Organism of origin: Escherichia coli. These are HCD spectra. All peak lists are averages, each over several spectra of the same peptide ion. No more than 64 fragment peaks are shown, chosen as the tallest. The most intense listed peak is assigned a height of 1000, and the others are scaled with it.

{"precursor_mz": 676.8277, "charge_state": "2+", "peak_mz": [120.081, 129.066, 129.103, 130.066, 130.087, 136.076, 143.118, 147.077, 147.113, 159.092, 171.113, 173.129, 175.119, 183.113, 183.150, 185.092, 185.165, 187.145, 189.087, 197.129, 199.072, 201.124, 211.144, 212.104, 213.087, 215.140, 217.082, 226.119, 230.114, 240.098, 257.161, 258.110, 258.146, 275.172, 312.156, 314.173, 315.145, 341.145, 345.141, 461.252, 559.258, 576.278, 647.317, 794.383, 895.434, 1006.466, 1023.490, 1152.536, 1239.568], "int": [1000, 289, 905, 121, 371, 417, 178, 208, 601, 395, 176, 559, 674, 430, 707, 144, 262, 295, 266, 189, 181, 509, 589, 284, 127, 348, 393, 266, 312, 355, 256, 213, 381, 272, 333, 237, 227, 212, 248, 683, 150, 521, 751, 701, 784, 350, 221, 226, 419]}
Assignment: ISEQTFADWQK (confidence 0.99)
Mods: none | Formula: C61H89N15O20 | Explained intensity: 70% | Residues the ladder does not order: none
Peak assignments:
imm. F: 120.081
y1-18: 129.103
y7: 895.434
y5: 647.317
y6: 794.383
y3: 461.252
y1: 147.113
a2: 173.129
y4: 576.278
b2: 201.124
b2-18: 183.113
y10: 1239.568
imm. W: 159.092
int SE: 217.082
y2-17: 258.146
y1-17: 130.087
int EQ-18: 240.098
y8-17: 1006.466
b3-18: 312.156
int QT: 230.114
int QT-18: 212.104
y2: 275.172
int SE-28: 189.087
y2-18: 257.161
int SEQ: 345.141
int WQ: 315.145
y9: 1152.536
y8: 1023.490
int EQ: 258.110
int SE-18: 199.072